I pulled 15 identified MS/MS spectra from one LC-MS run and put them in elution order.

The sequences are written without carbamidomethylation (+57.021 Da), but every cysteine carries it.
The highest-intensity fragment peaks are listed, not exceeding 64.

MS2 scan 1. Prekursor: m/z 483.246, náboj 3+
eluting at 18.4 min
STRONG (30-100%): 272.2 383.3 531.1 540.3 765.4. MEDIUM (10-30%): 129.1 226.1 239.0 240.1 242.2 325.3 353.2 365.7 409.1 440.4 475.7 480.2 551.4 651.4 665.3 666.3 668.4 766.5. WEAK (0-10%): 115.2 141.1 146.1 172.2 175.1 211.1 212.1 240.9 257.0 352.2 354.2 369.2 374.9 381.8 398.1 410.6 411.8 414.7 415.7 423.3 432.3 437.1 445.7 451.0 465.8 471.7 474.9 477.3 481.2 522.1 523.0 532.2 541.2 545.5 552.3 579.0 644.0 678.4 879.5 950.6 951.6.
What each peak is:
m/z 175.1: y1
m/z 272.2: y2
m/z 409.1: y3
m/z 540.3: y4
m/z 668.4: y5
m/z 765.4: y6
m/z 383.3: y6(2+)
m/z 879.5: y7
m/z 440.4: y7(2+)
m/z 950.6: y8
m/z 475.7: y8(2+)
m/z 398.1: y10(3+)
m/z 129.1: b2(2+)
m/z 239.0: b2-18
m/z 240.1: b2-17
m/z 352.2: b3-18
m/z 353.2: b3-17
m/z 480.2: b4-18
m/z 551.4: b5-18
m/z 665.3: b6-18
m/z 381.8: b7-18(2+)
m/z 445.7: b8-18(2+)
m/z 651.4: y5-17 or y11-18(2+)
m/z 477.3: p-18(3+)
m/z 541.2: y4 isotope
m/z 666.3: b6-18 isotope
m/z 766.5: y6 isotope
Shortlist: {"QQIQANPQMHPR": "99%"}

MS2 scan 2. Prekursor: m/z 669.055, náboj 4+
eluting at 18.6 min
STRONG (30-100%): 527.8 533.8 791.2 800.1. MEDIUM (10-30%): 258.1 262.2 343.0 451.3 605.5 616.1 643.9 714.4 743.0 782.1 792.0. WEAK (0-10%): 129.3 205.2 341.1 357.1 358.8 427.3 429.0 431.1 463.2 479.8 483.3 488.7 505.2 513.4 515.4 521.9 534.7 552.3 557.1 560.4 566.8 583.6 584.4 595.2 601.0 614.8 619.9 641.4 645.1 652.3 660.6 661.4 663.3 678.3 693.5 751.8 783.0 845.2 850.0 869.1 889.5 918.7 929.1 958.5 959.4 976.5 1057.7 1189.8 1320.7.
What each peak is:
m/z 262.2: y2
m/z 505.2: y4
m/z 431.1: y7(2+)
m/z 643.9: y12(2+)
m/z 800.1: y16(2+)
m/z 533.8: y16(3+)
m/z 1057.7: y22(2+)
m/z 129.3: b2
m/z 258.1: b3
m/z 743.0: b18(2+)
m/z 527.8: y16-18(3+)
m/z 958.5: b12-18
m/z 959.4: b12-17
m/z 791.2: y16-18(2+) or y16-17(2+)
Shortlist: {"AGEMGGGSGNTGVPGASPAAEGNKNQDSR": "90%"}

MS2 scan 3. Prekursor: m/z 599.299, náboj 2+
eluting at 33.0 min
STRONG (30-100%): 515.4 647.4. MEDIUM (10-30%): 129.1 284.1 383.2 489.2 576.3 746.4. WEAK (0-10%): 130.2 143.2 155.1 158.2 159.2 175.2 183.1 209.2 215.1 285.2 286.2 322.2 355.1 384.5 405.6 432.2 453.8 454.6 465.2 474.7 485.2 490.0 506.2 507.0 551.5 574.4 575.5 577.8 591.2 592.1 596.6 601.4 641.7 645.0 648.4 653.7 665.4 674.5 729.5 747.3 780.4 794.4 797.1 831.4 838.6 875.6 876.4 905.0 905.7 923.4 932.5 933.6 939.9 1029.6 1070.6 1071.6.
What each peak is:
m/z 175.2: y1
m/z 322.2: y2
m/z 665.4: y5
m/z 794.4: y6
m/z 158.2: y1-17
m/z 647.4: y5-18
m/z 515.4: b4-18
m/z 729.5: b6-18
Shortlist: {"KFQEDVEFR": "99%"}

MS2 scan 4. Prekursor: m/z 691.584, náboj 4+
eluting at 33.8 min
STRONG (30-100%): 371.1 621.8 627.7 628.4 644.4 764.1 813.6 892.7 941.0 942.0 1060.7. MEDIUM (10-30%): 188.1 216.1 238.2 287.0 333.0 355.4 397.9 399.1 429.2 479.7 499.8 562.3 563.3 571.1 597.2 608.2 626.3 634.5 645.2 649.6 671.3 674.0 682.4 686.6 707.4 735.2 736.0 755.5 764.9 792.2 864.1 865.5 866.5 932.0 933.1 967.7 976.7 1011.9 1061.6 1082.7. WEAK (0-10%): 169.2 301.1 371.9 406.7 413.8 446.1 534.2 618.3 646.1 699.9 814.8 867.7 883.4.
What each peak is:
m/z 333.0: y3
m/z 1082.7: y10
m/z 634.5: y12(2+)
m/z 699.9: y13(2+)
m/z 735.2: y14(2+)
m/z 764.1: y15(2+)
m/z 813.6: y16(2+)
m/z 864.1: y17(2+)
m/z 892.7: y18(2+)
m/z 941.0: y19(2+)
m/z 627.7: y19(3+)
m/z 976.7: y20(2+)
m/z 1011.9: y21(2+)
m/z 1060.7: y22(2+)
m/z 216.1: b2
m/z 287.0: b3
m/z 644.4: b7
m/z 883.4: b10
m/z 429.2: y4-17
m/z 626.3: b7-18
m/z 865.5: b10-18
m/z 188.1: a2
m/z 645.2: b7 isotope
Shortlist: {"NTAGGDQPAAPGTVGAMNAAGHDQKLGEK": "99%"}

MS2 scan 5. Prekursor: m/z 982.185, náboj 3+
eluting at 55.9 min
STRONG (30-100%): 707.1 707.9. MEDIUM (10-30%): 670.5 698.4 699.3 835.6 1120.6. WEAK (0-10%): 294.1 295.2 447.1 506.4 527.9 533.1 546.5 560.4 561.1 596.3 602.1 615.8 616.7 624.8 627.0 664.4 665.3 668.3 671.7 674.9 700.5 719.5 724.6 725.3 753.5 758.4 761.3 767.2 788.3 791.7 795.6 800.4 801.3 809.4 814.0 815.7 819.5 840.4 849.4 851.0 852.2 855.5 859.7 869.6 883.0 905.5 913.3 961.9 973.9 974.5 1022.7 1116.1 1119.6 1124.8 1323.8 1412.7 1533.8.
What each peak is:
m/z 788.3: y9
m/z 859.7: y10
m/z 1022.7: y11
m/z 1119.6: y12
m/z 560.4: y12(2+)
m/z 1412.7: y15
m/z 707.1: y15(2+)
m/z 698.4: b8
m/z 795.6: b9
m/z 815.7: b18(2+)
m/z 961.9: b21(2+)
m/z 670.5: a8
Shortlist: {"GRATAAGLPPPTGTVGQPPVPYAGGQVGSGAR": "90%"}

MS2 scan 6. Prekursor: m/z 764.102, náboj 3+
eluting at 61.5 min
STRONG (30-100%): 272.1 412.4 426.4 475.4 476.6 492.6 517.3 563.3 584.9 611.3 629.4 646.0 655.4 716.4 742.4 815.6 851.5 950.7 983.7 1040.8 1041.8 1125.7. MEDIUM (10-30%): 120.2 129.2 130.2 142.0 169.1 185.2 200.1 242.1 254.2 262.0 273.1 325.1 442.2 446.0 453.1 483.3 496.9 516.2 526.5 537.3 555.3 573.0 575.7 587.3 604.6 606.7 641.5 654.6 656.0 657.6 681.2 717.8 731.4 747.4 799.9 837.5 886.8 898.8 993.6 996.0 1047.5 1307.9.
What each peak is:
m/z 629.4: y7
m/z 716.4: y8
m/z 815.6: y9
m/z 886.8: y10
m/z 983.7: y11
m/z 492.6: y11(2+)
m/z 1040.8: y12
m/z 584.9: y13(2+)
m/z 442.2: b4
m/z 851.5: b9
m/z 426.4: b9(2+)
m/z 950.7: b10
m/z 526.5: b11(2+)
m/z 1307.9: b14
m/z 654.6: b14(2+)
m/z 129.2: y1-18
m/z 200.1: y2-18
m/z 1041.8: y12 isotope
Shortlist: {"LDGRPAVAAVTAQGPAVSGLAVAAK": "90%"}

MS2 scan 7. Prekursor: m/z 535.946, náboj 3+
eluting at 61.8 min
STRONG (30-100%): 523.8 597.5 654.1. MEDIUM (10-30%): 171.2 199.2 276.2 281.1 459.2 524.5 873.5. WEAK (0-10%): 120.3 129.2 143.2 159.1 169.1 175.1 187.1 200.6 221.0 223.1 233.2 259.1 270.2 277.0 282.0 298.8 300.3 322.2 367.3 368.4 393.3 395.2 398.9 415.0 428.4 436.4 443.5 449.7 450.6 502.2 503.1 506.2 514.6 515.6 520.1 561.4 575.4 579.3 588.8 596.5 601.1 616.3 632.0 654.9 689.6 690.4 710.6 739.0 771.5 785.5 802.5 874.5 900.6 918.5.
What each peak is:
m/z 175.1: y1
m/z 276.2: y2
m/z 561.4: y4
m/z 459.2: y7(2+)
m/z 597.5: y9(2+)
m/z 654.1: y10(2+)
m/z 710.6: y11(2+)
m/z 739.0: y12(2+)
m/z 187.1: b2
m/z 300.3: b3
m/z 169.1: b2-18
m/z 159.1: a2
m/z 281.1: y4(2+) or b5(2+)
Shortlist: {"EGLLFEQLDRETR": "99%"}

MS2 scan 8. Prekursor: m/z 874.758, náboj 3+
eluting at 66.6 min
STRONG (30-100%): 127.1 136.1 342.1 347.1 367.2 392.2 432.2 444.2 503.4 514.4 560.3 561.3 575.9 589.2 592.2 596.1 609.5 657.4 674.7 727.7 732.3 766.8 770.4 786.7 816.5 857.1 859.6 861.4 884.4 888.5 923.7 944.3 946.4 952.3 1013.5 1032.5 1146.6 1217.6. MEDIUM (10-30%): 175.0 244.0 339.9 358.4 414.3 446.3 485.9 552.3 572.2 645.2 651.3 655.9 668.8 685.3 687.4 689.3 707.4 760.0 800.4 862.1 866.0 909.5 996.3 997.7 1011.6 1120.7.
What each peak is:
m/z 347.1: y3
m/z 446.3: y4
m/z 503.4: y5
m/z 560.3: y6
m/z 732.3: y8
m/z 861.4: y9
m/z 1032.5: y11
m/z 1146.6: y12
m/z 1217.6: y13
m/z 609.5: y13(2+)
m/z 432.2: b4
m/z 816.5: b8
m/z 944.3: b10
m/z 946.4: b20(2+)
m/z 175.0: y1 or a2
m/z 685.3: b7-18 or y15-18(2+)
m/z 996.3: y22(2+) or b21(2+)
m/z 136.1: imm(Y)
Shortlist: {"AMTQAEALAGAGYGLANGNETAGGVTAR": "99%"}

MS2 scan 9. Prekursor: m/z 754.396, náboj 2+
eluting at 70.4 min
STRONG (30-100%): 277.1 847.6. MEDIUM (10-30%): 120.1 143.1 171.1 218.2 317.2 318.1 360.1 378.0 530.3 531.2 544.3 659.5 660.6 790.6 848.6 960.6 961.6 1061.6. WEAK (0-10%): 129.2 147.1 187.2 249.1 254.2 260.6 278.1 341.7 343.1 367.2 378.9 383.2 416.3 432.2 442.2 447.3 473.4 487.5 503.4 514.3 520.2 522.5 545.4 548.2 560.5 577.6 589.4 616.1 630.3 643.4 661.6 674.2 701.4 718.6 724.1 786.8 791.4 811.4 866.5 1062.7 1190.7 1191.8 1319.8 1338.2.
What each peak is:
m/z 147.1: y1
m/z 218.2: y2
m/z 317.2: y3
m/z 416.3: y4
m/z 659.5: y6
m/z 790.6: y7
m/z 847.6: y8
m/z 960.6: y9
m/z 1061.6: y10
m/z 1190.7: y11
m/z 171.1: b2
m/z 447.3: b4
m/z 548.2: b5
m/z 718.6: b7
m/z 129.2: y1-18
m/z 514.3: y5-17
m/z 1319.8: y12-18
m/z 530.3: b5-18
m/z 643.4: b6-18
m/z 143.1: a2
m/z 520.2: a5
m/z 120.1: imm(F)
m/z 660.6: y6 isotope
m/z 791.4: y7 isotope
m/z 848.6: y8 isotope
m/z 961.6: y9 isotope
m/z 1062.7: y10 isotope
Shortlist: {"AVFETLGMQDVVAK": "99%"}

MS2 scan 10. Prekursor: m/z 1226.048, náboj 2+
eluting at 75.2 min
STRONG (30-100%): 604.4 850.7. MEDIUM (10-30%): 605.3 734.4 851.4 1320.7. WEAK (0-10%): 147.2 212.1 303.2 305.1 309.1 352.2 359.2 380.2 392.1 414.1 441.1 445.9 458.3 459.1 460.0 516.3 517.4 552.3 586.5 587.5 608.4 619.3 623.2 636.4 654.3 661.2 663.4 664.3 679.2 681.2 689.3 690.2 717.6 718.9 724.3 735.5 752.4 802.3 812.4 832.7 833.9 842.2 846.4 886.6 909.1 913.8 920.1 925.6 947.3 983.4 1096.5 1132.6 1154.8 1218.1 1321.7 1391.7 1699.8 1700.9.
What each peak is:
m/z 147.2: y1
m/z 303.2: y3
m/z 604.4: y6
m/z 717.6: y7
m/z 1320.7: y12
m/z 1391.7: y13
m/z 1699.8: y16
m/z 850.7: y16(2+)
m/z 305.1: b3
m/z 681.2: b7
m/z 752.4: b8
m/z 586.5: y6-18
m/z 587.5: y6-17
m/z 516.3: b6-18
m/z 663.4: b7-18
m/z 734.4: b8-18
m/z 724.3: a8
m/z 605.3: y6 isotope
m/z 735.5: b8-18 isotope
m/z 1321.7: y12 isotope
m/z 1700.9: y16 isotope
Shortlist: {"GSCATGFAPPNAPCACDIPGFGVK": "90%"}

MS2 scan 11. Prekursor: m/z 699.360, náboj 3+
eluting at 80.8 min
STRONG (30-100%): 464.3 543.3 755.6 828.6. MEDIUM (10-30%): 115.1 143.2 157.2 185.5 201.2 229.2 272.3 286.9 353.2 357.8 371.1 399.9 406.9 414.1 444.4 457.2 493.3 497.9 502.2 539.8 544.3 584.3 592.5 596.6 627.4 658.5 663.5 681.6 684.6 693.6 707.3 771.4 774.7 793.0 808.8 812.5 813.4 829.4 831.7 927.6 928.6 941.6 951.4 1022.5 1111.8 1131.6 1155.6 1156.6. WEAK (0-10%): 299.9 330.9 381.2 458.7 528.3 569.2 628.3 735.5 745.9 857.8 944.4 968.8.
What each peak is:
m/z 543.3: y5
m/z 272.3: y5(2+)
m/z 658.5: y6
m/z 771.4: y7
m/z 828.6: y8
m/z 941.6: y9
m/z 444.4: b4
m/z 812.5: b8
m/z 406.9: b8(2+)
m/z 927.6: b9
m/z 464.3: b9(2+)
m/z 1155.6: b11
m/z 663.5: b13(2+)
m/z 157.2: y1-18
m/z 693.6: p-18(3+)
m/z 544.3: y5 isotope
m/z 813.4: b8 isotope
m/z 829.4: y8 isotope
m/z 928.6: b9 isotope
m/z 1156.6: b11 isotope
Shortlist: {"RGDDPSALDLDLGLDPIGTR": "90%"}

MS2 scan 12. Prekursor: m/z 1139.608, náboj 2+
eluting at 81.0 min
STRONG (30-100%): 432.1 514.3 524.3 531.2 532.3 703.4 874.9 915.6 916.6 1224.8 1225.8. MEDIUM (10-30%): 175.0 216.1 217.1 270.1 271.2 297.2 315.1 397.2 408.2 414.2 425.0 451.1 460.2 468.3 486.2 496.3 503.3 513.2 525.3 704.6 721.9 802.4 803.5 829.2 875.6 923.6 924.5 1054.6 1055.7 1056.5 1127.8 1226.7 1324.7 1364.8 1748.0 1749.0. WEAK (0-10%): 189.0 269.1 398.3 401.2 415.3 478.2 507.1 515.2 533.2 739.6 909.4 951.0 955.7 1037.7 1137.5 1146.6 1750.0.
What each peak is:
m/z 460.2: y4
m/z 703.4: y7
m/z 802.4: y8
m/z 915.6: y9
m/z 1127.8: y11
m/z 1224.8: y12
m/z 1748.0: y18
m/z 874.9: y18(2+)
m/z 217.1: b2
m/z 432.1: b4
m/z 531.2: b5
m/z 1054.6: b11
m/z 414.2: b4-18
m/z 513.2: b5-18
m/z 514.3: b5-17
m/z 503.3: a5
m/z 515.2: b5-17 isotope
m/z 532.3: b5 isotope
m/z 1055.7: b11 isotope
m/z 1749.0: y18 isotope
Shortlist: {"SETNVPAGAQVPLVLVGADEGVR": "99%"}

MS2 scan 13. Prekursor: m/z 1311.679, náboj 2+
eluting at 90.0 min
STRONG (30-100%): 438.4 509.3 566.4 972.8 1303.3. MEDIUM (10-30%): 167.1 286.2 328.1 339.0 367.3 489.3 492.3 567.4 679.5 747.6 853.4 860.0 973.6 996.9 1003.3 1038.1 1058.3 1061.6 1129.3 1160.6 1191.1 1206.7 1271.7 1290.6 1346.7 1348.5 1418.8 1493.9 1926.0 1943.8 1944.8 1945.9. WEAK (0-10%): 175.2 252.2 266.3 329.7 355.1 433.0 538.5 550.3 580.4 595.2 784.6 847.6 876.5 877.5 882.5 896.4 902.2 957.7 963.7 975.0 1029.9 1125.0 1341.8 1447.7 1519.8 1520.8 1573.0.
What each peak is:
m/z 175.2: y1
m/z 489.3: y5
m/z 876.5: y8
m/z 1160.6: y11
m/z 1346.7: y12
m/z 972.8: y18(2+)
m/z 367.3: b4
m/z 438.4: b5
m/z 509.3: b6
m/z 566.4: b7
m/z 679.5: b8
m/z 1519.8: b16
m/z 973.6: y9-17
m/z 1926.0: y18-18
m/z 963.7: y18-18(2+)
m/z 492.3: b6-17
m/z 538.5: a7
m/z 567.4: b7 isotope
m/z 1520.8: b16 isotope
Shortlist: {"(-17.03)-QAAIAAGIPEKATAWGLNQVCGSGLR": "90%"}

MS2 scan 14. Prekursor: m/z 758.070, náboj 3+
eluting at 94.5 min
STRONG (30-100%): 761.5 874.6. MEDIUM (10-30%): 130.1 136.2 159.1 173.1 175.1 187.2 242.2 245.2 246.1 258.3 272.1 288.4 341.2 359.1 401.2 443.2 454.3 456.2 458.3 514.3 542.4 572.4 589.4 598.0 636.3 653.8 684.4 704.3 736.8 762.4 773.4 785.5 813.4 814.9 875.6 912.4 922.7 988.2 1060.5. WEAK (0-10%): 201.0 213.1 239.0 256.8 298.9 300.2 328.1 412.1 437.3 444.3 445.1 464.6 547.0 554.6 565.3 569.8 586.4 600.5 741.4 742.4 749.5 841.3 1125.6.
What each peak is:
m/z 175.1: y1
m/z 288.4: y2
m/z 589.4: y5
m/z 704.3: y6
m/z 761.5: y7
m/z 874.6: y8
m/z 1060.5: y9
m/z 359.1: b4
m/z 600.5: b7
m/z 242.2: b3-18
m/z 341.2: b4-18
m/z 454.3: b5-18
m/z 598.0: b14-18(2+)
m/z 572.4: y5-17 or a7
m/z 762.4: y7 isotope
m/z 875.6: y8 isotope
Shortlist: {"ASTVIGAATLGAQAWLGDDSVIR": "90%"}

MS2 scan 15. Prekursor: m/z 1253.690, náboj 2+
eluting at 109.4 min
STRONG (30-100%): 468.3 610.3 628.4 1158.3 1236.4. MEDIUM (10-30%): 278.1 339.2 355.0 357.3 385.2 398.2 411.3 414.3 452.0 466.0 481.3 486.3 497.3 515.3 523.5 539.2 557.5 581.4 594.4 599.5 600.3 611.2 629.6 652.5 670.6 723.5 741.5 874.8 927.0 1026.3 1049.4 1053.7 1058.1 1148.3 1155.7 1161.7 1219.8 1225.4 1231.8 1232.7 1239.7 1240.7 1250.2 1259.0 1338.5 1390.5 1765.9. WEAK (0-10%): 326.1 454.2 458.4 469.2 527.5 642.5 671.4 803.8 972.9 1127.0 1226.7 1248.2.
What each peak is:
m/z 385.2: y3
m/z 1155.7: y10
m/z 1226.7: y11
m/z 1765.9: y16
m/z 486.3: b5
m/z 557.5: b6
m/z 628.4: b7
m/z 741.5: b8
m/z 468.3: b5-18
m/z 539.2: b6-18
m/z 610.3: b7-18
m/z 723.5: b8-18
m/z 458.4: a5
m/z 469.2: b5-18 isotope
m/z 611.2: b7-18 isotope
m/z 629.6: b7 isotope
Shortlist: {"AAETIAAIPELAEAPLVGAFWPIR": "90%"}

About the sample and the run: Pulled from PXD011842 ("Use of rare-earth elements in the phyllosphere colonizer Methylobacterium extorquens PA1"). Sampled organism(s): Methylorubrum extorquens PA1. Cells lysed in 8 M urea by sonication, reduced with TCEP, alkylated with iodoacetamide, trypsin-digested, C18-desalted; nanoLC on a 50 cm EASY-Spray C18 column, Orbitrap Fusion DDA top-speed with HCD and ion-trap MS2. Recorded for this sample: strain: PA1; material: bacterial cells. Digest: trypsin. Precursors were fragmented using HCD; instrument: Orbitrap Fusion. Fragments were measured at unit resolution, so match them within 0.5 m/z.